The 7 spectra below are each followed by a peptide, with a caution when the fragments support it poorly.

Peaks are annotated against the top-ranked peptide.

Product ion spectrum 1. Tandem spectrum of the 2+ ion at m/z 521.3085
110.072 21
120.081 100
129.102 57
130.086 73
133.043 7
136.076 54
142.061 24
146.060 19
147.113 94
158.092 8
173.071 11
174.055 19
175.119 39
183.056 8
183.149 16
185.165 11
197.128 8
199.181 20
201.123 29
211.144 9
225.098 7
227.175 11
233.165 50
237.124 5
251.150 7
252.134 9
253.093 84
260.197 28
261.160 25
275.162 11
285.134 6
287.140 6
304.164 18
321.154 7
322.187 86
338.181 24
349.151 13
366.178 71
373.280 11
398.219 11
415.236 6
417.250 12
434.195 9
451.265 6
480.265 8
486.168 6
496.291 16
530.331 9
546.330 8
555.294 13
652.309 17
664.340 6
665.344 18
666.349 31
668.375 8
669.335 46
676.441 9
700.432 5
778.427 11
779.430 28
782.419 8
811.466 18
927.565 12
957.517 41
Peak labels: no ion series assigned
Peptide: no reliable match

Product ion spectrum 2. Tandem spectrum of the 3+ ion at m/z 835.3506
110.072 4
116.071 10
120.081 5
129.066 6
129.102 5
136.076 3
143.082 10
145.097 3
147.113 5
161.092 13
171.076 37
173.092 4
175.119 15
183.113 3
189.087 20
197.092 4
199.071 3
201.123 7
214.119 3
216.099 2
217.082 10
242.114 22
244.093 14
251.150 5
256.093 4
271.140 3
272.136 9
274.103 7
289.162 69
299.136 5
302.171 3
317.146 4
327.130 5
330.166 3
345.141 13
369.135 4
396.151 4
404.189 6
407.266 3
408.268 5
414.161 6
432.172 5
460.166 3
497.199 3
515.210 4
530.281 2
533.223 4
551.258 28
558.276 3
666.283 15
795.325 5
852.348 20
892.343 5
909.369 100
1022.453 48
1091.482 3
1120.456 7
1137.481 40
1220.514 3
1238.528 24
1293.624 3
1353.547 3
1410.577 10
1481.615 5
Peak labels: no ion series assigned
Peptide: no peptide assigned

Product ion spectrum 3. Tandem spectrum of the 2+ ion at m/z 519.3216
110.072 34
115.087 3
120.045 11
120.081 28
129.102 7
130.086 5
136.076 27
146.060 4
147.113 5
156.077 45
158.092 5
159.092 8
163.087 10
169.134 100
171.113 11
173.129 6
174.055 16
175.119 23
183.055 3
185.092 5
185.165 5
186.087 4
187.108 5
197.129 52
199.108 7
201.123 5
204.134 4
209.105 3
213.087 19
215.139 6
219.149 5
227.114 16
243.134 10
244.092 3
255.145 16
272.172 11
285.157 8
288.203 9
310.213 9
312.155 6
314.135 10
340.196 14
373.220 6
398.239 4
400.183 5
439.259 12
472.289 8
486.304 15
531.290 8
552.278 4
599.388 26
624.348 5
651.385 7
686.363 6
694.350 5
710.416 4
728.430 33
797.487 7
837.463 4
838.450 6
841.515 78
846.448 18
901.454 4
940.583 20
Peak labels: no ion series assigned
Peptide: none found

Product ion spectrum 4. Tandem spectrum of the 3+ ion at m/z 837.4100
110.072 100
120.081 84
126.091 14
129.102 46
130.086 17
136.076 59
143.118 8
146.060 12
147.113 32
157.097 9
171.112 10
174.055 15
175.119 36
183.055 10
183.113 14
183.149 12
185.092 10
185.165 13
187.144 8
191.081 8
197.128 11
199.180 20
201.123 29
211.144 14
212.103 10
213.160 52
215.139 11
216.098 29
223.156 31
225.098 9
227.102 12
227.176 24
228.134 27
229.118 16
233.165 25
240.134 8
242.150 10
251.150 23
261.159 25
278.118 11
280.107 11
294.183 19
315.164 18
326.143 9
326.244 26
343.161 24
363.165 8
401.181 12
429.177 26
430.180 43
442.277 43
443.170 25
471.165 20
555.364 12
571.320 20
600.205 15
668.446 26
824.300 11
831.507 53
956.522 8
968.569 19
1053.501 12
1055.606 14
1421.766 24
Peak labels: no ion series assigned
Peptide: unidentified

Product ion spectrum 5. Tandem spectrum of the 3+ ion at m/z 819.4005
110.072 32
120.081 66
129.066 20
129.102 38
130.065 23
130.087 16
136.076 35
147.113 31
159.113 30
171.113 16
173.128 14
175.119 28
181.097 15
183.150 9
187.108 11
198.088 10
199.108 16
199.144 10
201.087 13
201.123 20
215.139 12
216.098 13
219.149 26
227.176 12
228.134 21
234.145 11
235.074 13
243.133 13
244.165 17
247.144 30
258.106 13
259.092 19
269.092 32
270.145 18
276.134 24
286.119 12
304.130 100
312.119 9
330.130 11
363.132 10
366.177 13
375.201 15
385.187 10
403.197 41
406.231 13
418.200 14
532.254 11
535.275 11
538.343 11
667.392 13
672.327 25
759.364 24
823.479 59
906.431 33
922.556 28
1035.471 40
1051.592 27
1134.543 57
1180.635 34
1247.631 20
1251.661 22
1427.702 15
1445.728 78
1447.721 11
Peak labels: no ion series assigned
Peptide: no confident match

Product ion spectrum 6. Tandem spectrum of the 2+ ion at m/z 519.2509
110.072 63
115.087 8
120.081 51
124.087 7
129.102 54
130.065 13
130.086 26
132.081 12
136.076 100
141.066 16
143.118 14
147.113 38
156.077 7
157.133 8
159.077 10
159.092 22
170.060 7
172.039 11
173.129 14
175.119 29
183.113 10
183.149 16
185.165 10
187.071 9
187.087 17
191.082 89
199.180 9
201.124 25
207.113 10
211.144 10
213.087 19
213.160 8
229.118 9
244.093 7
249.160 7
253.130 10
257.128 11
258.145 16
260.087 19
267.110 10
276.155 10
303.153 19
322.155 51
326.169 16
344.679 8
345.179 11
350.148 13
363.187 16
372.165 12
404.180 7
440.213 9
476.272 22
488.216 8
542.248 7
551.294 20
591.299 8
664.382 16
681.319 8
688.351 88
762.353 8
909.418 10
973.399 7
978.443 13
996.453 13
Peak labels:
  129.102 y1-H2O
  130.086 y1-NH3
  136.076 Imm-Y
  147.113 y1
  159.092 Imm-W
  258.145 y2-H2O
  276.155 y2
  322.155 a2
  326.169 int(PDL)
  344.679 y6^2
  345.179 y3-H2O
  350.148 b2
  363.187 y3
  476.272 y4
  542.248 int(PDLSE)
  591.299 y5
  688.351 y6
  762.353 b6
Peptide: YWPDLSEK
ID confidence: good

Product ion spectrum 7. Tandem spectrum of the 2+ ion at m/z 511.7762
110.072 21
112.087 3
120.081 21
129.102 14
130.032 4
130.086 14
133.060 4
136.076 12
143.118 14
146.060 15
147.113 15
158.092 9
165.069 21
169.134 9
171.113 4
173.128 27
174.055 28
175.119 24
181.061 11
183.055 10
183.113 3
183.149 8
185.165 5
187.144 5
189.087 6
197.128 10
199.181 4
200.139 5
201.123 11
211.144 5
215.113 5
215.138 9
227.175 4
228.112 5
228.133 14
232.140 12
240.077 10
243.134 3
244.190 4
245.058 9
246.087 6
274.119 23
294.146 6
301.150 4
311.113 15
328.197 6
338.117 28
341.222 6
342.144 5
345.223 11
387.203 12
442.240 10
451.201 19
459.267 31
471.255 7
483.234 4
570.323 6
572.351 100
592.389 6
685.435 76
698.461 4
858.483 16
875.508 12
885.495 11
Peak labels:
  112.087 Imm-R-NH3
  136.076 Imm-Y
  158.092 y1-NH3
  174.055 b1
  175.119 y1
  215.113 y2-NH3
  232.140 y2
  328.197 y3-NH3
  345.223 y3
  387.203 b6-H2O^2
  442.240 y4-NH3
  459.267 y4
Peptide: [Acetyl]-MYKVNIGR
ID confidence: fair

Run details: Species in the dataset: Spodoptera frugiperda and Trichoplusia ni. enzyme=trypsin. Charge deconvolution was applied to those fragments whose charge was readable.